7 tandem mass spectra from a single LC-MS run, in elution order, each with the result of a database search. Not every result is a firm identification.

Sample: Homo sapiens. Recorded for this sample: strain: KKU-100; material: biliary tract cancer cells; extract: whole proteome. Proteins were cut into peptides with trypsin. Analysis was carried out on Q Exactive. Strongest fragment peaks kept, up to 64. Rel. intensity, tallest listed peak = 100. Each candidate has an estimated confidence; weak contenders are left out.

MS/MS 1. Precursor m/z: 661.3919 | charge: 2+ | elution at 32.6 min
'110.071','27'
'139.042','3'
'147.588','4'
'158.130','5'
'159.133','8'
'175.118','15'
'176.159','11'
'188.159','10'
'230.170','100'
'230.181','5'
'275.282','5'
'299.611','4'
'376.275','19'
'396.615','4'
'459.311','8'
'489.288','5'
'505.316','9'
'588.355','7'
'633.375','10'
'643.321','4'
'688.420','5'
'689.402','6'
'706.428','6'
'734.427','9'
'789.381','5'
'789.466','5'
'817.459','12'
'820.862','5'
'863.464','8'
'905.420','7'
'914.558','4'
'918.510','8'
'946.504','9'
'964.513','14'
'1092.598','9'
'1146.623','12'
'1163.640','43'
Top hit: (tmt)-KTETQEK(tmt)
Est. probability: 0.50
Close rivals: K(tmt)TETQEK(tmt) 0.45
The peaks do not settle the modification site.
Ion assignments under the best match:
'110.071','27' "?"
'139.042','3' "?"
'147.588','4' "?"
'158.130','5' "?"
'159.133','8' "?"
'175.118','15' "?"
'176.159','11' "?"
'188.159','10' "?"
'230.170','100' "cleaved tag"
'230.181','5' "?"
'275.282','5' "?"
'299.611','4' "?"
'376.275','19' "y1"
'396.615','4' "?"
'459.311','8' "b2"
'489.288','5' "?"
'505.316','9' "y2"
'588.355','7' "b3"
'633.375','10' "y3"
'643.321','4' "?"
'688.420','5' "?"
'689.402','6' "b4"
'706.428','6' "?"
'734.427','9' "y4"
'789.381','5' "?"
'789.466','5' "a5"
'817.459','12' "b5"
'820.862','5' "?"
'863.464','8' "y5"
'905.420','7' "?"
'914.558','4' "?"
'918.510','8' "a6"
'946.504','9' "b6"
'964.513','14' "y6"
'1092.598','9' "?"
'1146.623','12' "?"
'1163.640','43' "?"

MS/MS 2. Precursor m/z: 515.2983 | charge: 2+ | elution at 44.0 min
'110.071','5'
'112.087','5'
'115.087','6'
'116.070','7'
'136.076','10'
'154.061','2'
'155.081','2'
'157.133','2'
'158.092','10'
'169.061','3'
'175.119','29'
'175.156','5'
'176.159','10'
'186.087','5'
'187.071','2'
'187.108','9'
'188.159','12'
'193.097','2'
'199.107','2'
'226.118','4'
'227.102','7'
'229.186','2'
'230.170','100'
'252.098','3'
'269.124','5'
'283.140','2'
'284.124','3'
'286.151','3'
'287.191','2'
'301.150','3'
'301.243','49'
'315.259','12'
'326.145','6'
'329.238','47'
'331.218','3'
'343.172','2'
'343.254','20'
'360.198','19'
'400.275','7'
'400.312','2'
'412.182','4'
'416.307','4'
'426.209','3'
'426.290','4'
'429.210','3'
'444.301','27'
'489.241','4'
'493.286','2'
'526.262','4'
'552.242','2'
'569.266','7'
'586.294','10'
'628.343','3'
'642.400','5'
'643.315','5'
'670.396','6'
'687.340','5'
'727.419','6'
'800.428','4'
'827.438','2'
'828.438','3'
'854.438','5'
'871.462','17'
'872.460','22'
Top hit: (tmt)-LTPQ(deam)GQR
Est. probability: 0.99
Bond coverage: 6 of 6
Source protein: Small ribosomal subunit protein eS19 (RPS19, P39019)
Location: 123-129
Ion assignments:
'110.071','5' "?"
'112.087','5' "imm(R-NH3)"
'115.087','6' "?"
'116.070','7' "?"
'136.076','10' "?"
'154.061','2' "?"
'155.081','2' "?"
'157.133','2' "?"
'158.092','10' "y1-NH3"
'169.061','3' "?"
'175.119','29' "y1"
'175.156','5' "?"
'176.159','10' "?"
'186.087','5' "?"
'187.071','2' "?"
'187.108','9' "?"
'188.159','12' "?"
'193.097','2' "?"
'199.107','2' "?"
'226.118','4' "?"
'227.102','7' "?"
'229.186','2' "?"
'230.170','100' "cleaved tag"
'252.098','3' "?"
'269.124','5' "?"
'283.140','2' "?"
'284.124','3' "int(PQ(deam)G)"
'286.151','3' "y2-NH3"
'287.191','2' "?"
'301.150','3' "?"
'301.243','49' "?"
'315.259','12' "a1"
'326.145','6' "?"
'329.238','47' "?"
'331.218','3' "?"
'343.172','2' "y3-NH3"
'343.254','20' "b1"
'360.198','19' "y3"
'400.275','7' "?"
'400.312','2' "?"
'412.182','4' "int(PQ(deam)GQ)"
'416.307','4' "a2"
'426.209','3' "?"
'426.290','4' "b2-H2O"
'429.210','3' "?"
'444.301','27' "b2"
'489.241','4' "y4"
'493.286','2' "?"
'526.262','4' "?"
'552.242','2' "?"
'569.266','7' "y5-NH3"
'586.294','10' "y5"
'628.343','3' "?"
'642.400','5' "a4"
'643.315','5' "?"
'670.396','6' "b4"
'687.340','5' "y6"
'727.419','6' "b5"
'800.428','4' "?"
'827.438','2' "?"
'828.438','3' "?"
'854.438','5' "?"
'871.462','17' "?"
'872.460','22' "?"

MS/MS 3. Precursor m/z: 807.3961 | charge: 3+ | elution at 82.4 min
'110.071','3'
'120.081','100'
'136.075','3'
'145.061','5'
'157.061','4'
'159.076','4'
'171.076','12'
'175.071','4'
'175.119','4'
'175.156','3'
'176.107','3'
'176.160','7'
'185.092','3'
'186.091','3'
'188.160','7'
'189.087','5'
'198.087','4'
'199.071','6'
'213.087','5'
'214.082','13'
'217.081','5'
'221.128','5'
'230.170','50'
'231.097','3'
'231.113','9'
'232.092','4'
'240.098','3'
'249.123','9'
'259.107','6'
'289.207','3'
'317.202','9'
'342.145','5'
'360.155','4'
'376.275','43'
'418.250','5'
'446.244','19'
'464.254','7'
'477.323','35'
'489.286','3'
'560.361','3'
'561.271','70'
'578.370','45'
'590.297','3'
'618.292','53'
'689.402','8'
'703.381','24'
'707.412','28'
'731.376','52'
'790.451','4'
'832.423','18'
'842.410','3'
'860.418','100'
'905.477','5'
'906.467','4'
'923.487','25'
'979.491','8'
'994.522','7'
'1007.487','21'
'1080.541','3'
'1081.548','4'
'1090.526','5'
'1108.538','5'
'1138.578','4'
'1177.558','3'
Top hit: (tmt)-SEN(deam)GLEFTSSGSAN(deam)TETTK(tmt)
Est. probability: 0.99
Bond coverage: 16 of 18
Source protein: Non-selective voltage-gated ion channel VDAC1 (VDAC1, P21796)
Location: 35-53
Ion assignments:
'110.071','3' "?"
'120.081','100' "imm(F)"
'136.075','3' "?"
'145.061','5' "int(SG)"
'157.061','4' "int(SS-H2O)"
'159.076','4' "int(SA)"
'171.076','12' "int(TS-H2O)"
'175.071','4' "int(SS)"
'175.119','4' "?"
'175.156','3' "?"
'176.107','3' "?"
'176.160','7' "?"
'185.092','3' "?"
'186.091','3' "?"
'188.160','7' "?"
'189.087','5' "int(TS)"
'198.087','4' "?"
'199.071','6' "int(N(deam)T-H2O)"
'213.087','5' "int(TE-H2O)"
'214.082','13' "int(SSG-H2O)"
'217.081','5' "int(N(deam)T)"
'221.128','5' "int(FT-CO)"
'230.170','50' "cleaved tag"
'231.097','3' "int(TE)"
'231.113','9' "int(FT-H2O)"
'232.092','4' "int(SSG)"
'240.098','3' "?"
'249.123','9' "int(FT)"
'259.107','6' "?"
'289.207','3' "a1"
'317.202','9' "b1"
'342.145','5' "?"
'360.155','4' "?"
'376.275','43' "y1"
'418.250','5' "a2"
'446.244','19' "b2"
'464.254','7' "?"
'477.323','35' "y2"
'489.286','3' "?"
'560.361','3' "y3-H2O"
'561.271','70' "b3"
'578.370','45' "y3"
'590.297','3' "a4"
'618.292','53' "b4"
'689.402','8' "y4-H2O"
'703.381','24' "a5"
'707.412','28' "y4"
'731.376','52' "b5"
'790.451','4' "y5-H2O"
'832.423','18' "a6"
'842.410','3' "b6-H2O"
'860.418','100' "b6"
'905.477','5' "y6-H2O"
'906.467','4' "y6-NH3"
'923.487','25' "y6"
'979.491','8' "a7"
'994.522','7' "y7"
'1007.487','21' "b7"
'1080.541','3' "a8"
'1081.548','4' "y8"
'1090.526','5' "b8-H2O"
'1108.538','5' "b8"
'1138.578','4' "y9"
'1177.558','3' "b9-H2O"

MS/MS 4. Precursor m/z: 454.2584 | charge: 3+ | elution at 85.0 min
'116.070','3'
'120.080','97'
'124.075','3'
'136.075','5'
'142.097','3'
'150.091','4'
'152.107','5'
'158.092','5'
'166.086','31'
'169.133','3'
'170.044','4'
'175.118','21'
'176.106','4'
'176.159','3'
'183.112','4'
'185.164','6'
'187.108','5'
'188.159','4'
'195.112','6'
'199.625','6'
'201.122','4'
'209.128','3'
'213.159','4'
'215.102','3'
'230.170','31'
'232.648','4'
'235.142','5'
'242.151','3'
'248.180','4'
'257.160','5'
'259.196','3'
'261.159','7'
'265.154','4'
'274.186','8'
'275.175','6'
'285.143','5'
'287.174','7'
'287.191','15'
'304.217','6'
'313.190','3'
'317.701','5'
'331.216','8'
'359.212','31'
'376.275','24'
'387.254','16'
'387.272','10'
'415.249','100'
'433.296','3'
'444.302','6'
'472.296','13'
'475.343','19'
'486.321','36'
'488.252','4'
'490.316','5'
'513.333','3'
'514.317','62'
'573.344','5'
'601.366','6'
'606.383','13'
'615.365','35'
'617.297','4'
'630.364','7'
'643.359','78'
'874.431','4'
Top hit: (tmt)-ELTGEDVLVR selected as M+1
Est. probability: 0.90
Bond coverage: 9 of 9
Source protein: 26S proteasome non-ATPase regulatory subunit 5 (PSMD5, Q16401)
Location: 215-224
Ion assignments:
'116.070','3' "?"
'120.080','97' "?"
'124.075','3' "?"
'136.075','5' "?"
'142.097','3' "?"
'150.091','4' "?"
'152.107','5' "?"
'158.092','5' "y1-NH3"
'166.086','31' "?"
'169.133','3' "?"
'170.044','4' "?"
'175.118','21' "y1"
'176.106','4' "?"
'176.159','3' "?"
'183.112','4' "?"
'185.164','6' "?"
'187.108','5' "?"
'188.159','4' "?"
'195.112','6' "?"
'199.625','6' "?"
'201.122','4' "?"
'209.128','3' "?"
'213.159','4' "?"
'215.102','3' "?"
'230.170','31' "cleaved tag"
'232.648','4' "?"
'235.142','5' "?"
'242.151','3' "?"
'248.180','4' "?"
'257.160','5' "y2-NH3"
'259.196','3' "?"
'261.159','7' "?"
'265.154','4' "?"
'274.186','8' "y2"
'275.175','6' "?"
'285.143','5' "?"
'287.174','7' "?"
'287.191','15' "?"
'304.217','6' "?"
'313.190','3' "?"
'317.701','5' "?"
'331.216','8' "a1"
'359.212','31' "b1"
'376.275','24' "?"
'387.254','16' "?"
'387.272','10' "y3"
'415.249','100' "?"
'433.296','3' "?"
'444.302','6' "a2"
'472.296','13' "b2"
'475.343','19' "?"
'486.321','36' "?"
'488.252','4' "?"
'490.316','5' "?"
'513.333','3' "?"
'514.317','62' "?"
'573.344','5' "b3"
'601.366','6' "y5"
'606.383','13' "?"
'615.365','35' "?"
'617.297','4' "?"
'630.364','7' "b4"
'643.359','78' "?"
'874.431','4' "b6"

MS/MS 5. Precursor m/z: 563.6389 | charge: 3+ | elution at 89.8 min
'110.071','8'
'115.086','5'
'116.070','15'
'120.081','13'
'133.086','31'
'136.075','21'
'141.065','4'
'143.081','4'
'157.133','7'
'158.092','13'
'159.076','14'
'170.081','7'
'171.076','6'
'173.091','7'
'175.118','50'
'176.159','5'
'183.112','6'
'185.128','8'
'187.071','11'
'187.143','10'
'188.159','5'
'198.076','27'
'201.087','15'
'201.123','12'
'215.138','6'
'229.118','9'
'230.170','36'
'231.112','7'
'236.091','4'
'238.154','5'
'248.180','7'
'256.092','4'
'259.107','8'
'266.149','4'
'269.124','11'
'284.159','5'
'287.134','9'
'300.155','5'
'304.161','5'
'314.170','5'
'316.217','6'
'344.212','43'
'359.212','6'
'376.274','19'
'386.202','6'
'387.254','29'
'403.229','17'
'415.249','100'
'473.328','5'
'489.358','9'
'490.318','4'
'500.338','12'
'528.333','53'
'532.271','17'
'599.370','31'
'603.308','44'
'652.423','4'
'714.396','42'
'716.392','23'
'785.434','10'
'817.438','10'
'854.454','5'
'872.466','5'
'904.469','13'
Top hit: (tmt)-NAIAN(deam)ASTLAEVER
Est. probability: 0.99
Bond coverage: 13 of 13
Source protein: U2 small nuclear ribonucleoprotein A' (SNRPA1, P09661)
Location: 206-219
Ion assignments:
'110.071','8' "?"
'115.086','5' "?"
'116.070','15' "?"
'120.081','13' "?"
'133.086','31' "?"
'136.075','21' "?"
'141.065','4' "int(AS-H2O)"
'143.081','4' "?"
'157.133','7' "int(AI-CO)"
'158.092','13' "y1-NH3"
'159.076','14' "int(AS)"
'170.081','7' "?"
'171.076','6' "?"
'173.091','7' "int(AE-CO)"
'175.118','50' "y1"
'176.159','5' "?"
'183.112','6' "?"
'185.128','8' "int(AI)"
'187.071','11' "int(AN(deam))"
'187.143','10' "int(TL-CO)"
'188.159','5' "?"
'198.076','27' "?"
'201.087','15' "int(AE)"
'201.123','12' "int(EV-CO)"
'215.138','6' "int(TL)"
'229.118','9' "int(EV)"
'230.170','36' "cleaved tag"
'231.112','7' "?"
'236.091','4' "?"
'238.154','5' "?"
'248.180','7' "?"
'256.092','4' "?"
'259.107','8' "?"
'266.149','4' "?"
'269.124','11' "?"
'284.159','5' "?"
'287.134','9' "y2-NH3"
'300.155','5' "int(IAN(deam))"
'304.161','5' "y2"
'314.170','5' "int(LAE)"
'316.217','6' "a1"
'344.212','43' "b1"
'359.212','6' "?"
'376.274','19' "?"
'386.202','6' "y3-NH3"
'387.254','29' "a2"
'403.229','17' "y3"
'415.249','100' "b2"
'473.328','5' "?"
'489.358','9' "?"
'490.318','4' "?"
'500.338','12' "a3"
'528.333','53' "b3"
'532.271','17' "y4"
'599.370','31' "b4"
'603.308','44' "y5"
'652.423','4' "?"
'714.396','42' "b5"
'716.392','23' "y6"
'785.434','10' "b6"
'817.438','10' "y7"
'854.454','5' "b7-H2O"
'872.466','5' "b7"
'904.469','13' "y8"

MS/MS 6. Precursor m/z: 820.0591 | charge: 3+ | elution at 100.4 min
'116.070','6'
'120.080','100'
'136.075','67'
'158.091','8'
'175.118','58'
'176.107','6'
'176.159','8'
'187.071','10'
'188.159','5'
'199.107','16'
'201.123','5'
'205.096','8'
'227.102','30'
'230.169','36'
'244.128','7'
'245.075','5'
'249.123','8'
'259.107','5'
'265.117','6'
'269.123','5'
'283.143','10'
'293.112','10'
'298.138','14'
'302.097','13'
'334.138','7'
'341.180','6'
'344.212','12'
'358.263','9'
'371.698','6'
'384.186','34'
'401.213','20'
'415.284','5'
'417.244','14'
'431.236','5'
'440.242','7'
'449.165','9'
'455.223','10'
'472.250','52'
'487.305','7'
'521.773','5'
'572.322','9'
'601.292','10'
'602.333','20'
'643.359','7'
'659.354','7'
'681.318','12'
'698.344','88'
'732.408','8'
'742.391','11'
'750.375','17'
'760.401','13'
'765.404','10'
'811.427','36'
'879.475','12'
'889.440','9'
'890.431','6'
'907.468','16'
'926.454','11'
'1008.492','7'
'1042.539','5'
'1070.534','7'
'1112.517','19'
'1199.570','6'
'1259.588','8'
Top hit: (tmt)-KEDGTFYEFGEDIPEAPER
Est. probability: 0.75
Close rivals: K(tmt)EDGTFYEFGEDIPEAPER 0.25
The peaks do not settle the modification site.
Source protein: Asparagine--tRNA ligase, cytoplasmic (NARS1, O43776)
Location: 407-425
Ion assignments under the best match:
'116.070','6' "?"
'120.080','100' "imm(F)"
'136.075','67' "imm(Y)"
'158.091','8' "y1-NH3"
'175.118','58' "y1"
'176.107','6' "?"
'176.159','8' "?"
'187.071','10' "int(GE)"
'188.159','5' "?"
'199.107','16' "int(PE-CO)"
'201.123','5' "?"
'205.096','8' "int(FG)"
'227.102','30' "int(PE)"
'230.169','36' "cleaved tag"
'244.128','7' "?"
'245.075','5' "int(ED)"
'249.123','8' "int(TF)"
'259.107','5' "?"
'265.117','6' "int(YE-CO)"
'269.123','5' "?"
'283.143','10' "?"
'293.112','10' "int(YE)"
'298.138','14' "int(PEA)"
'302.097','13' "int(EDG)"
'334.138','7' "int(EFG)"
'341.180','6' "?"
'344.212','12' "?"
'358.263','9' "b1"
'371.698','6' "b5-H2O++"
'384.186','34' "y3-NH3"
'401.213','20' "y3"
'415.284','5' "?"
'417.244','14' "?"
'431.236','5' "?"
'440.242','7' "?"
'449.165','9' "int(FGED)"
'455.223','10' "y4-NH3"
'472.250','52' "y4"
'487.305','7' "b2"
'521.773','5' "?"
'572.322','9' "?"
'601.292','10' "y5"
'602.333','20' "b3"
'643.359','7' "?"
'659.354','7' "b4"
'681.318','12' "y6-NH3"
'698.344','88' "y6"
'732.408','8' "a5"
'742.391','11' "b5-H2O"
'750.375','17' "?"
'760.401','13' "b5"
'765.404','10' "?"
'811.427','36' "y7"
'879.475','12' "a6"
'889.440','9' "?"
'890.431','6' "?"
'907.468','16' "b6"
'926.454','11' "y8"
'1008.492','7' "?"
'1042.539','5' "a7"
'1070.534','7' "b7"
'1112.517','19' "y10"
'1199.570','6' "b8"
'1259.588','8' "y11"

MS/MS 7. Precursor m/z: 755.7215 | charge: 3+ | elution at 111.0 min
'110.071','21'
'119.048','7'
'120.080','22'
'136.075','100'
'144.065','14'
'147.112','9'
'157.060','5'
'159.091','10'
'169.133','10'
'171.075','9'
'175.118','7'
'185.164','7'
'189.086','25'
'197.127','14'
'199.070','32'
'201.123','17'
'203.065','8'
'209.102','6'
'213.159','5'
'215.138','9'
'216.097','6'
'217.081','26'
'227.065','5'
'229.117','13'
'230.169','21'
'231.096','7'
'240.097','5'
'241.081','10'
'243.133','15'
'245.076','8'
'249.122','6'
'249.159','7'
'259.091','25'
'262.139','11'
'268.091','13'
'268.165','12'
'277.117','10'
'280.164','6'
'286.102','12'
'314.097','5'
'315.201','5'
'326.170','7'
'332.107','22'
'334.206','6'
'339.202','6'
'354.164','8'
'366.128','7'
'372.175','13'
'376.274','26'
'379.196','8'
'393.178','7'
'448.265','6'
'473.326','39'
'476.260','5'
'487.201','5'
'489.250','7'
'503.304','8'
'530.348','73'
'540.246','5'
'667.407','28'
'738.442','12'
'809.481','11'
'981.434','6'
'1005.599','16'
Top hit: DTSEDIEELVEPVAAHGPK(tmt)
Est. probability: 0.90
Bond coverage: 8 of 18
Source protein: 26S proteasome non-ATPase regulatory subunit 1 (PSMD1, Q99460)
Location: 916-934
Ion assignments:
'110.071','21' "imm(H)"
'119.048','7' "?"
'120.080','22' "?"
'136.075','100' "?"
'144.065','14' "?"
'147.112','9' "?"
'157.060','5' "?"
'159.091','10' "?"
'169.133','10' "?"
'171.075','9' "?"
'175.118','7' "?"
'185.164','7' "?"
'189.086','25' "a2"
'197.127','14' "?"
'199.070','32' "b2-H2O"
'201.123','17' "?"
'203.065','8' "?"
'209.102','6' "?"
'213.159','5' "?"
'215.138','9' "?"
'216.097','6' "?"
'217.081','26' "b2"
'227.065','5' "?"
'229.117','13' "?"
'230.169','21' "cleaved tag"
'231.096','7' "?"
'240.097','5' "?"
'241.081','10' "?"
'243.133','15' "?"
'245.076','8' "?"
'249.122','6' "?"
'249.159','7' "?"
'259.091','25' "?"
'262.139','11' "?"
'268.091','13' "?"
'268.165','12' "int(PVA)"
'277.117','10' "?"
'280.164','6' "?"
'286.102','12' "b3-H2O"
'314.097','5' "int(SED-H2O)"
'315.201','5' "?"
'326.170','7' "int(VEP)"
'332.107','22' "int(SED)"
'334.206','6' "y4++"
'339.202','6' "int(PVAA)"
'354.164','8' "int(IEE-H2O)"
'366.128','7' "?"
'372.175','13' "int(IEE)"
'376.274','26' "y1"
'379.196','8' "?"
'393.178','7' "?"
'448.265','6' "?"
'473.326','39' "y2"
'476.260','5' "int(PVAAH)"
'487.201','5' "int(EDIE)"
'489.250','7' "?"
'503.304','8' "y8++"
'530.348','73' "y3"
'540.246','5' "?"
'667.407','28' "y4"
'738.442','12' "y5"
'809.481','11' "y6"
'981.434','6' "?"
'1005.599','16' "y8"